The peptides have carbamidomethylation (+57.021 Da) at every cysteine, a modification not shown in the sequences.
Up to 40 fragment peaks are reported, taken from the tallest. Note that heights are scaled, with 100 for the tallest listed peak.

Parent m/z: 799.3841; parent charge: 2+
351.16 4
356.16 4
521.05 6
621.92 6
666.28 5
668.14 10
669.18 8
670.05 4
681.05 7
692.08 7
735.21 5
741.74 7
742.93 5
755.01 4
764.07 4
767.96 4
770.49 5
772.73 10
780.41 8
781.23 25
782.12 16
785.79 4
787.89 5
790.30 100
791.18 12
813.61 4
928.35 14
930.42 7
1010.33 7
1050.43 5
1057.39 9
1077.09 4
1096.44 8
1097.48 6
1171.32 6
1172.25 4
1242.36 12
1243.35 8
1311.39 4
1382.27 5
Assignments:
y3: 351.16
y5: 521.05
y6: 668.14
y17++: 735.21
y7: 781.23
y7 13C: 782.12
parent-H2O++: 790.30
b12: 930.42
b13: 1077.09
y12: 1096.44
y12 13C: 1097.48
y16: 1382.27
Top candidate: QSGGGDSGGGGLFGLFGK [strong, 90%]
Chemical formula: C69H104N20O24 | Calculated mass: 1596.7532 Da | Precursor mass error: +0.3 ppm | Share of listed intensity explained: 52% | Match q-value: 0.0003 | Protein: Uncharacterized protein (KP509_17G022500, A0A8T2SXK9) | Observed mass: 1596.754 Da | Order not shown by the fragments: G3-D6, S7-G11, G14-L15, F16-K18

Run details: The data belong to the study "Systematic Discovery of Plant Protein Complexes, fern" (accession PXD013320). The sample derives from Ceratopteris richardii. Recorded for this sample: run type: fraction series; material: frond extract; extract: native extract, size exclusion chromatography. Proteins were digested with trypsin. The instrument used was Orbitrap Fusion. Fragment m/z values are accurate only to about 0.5.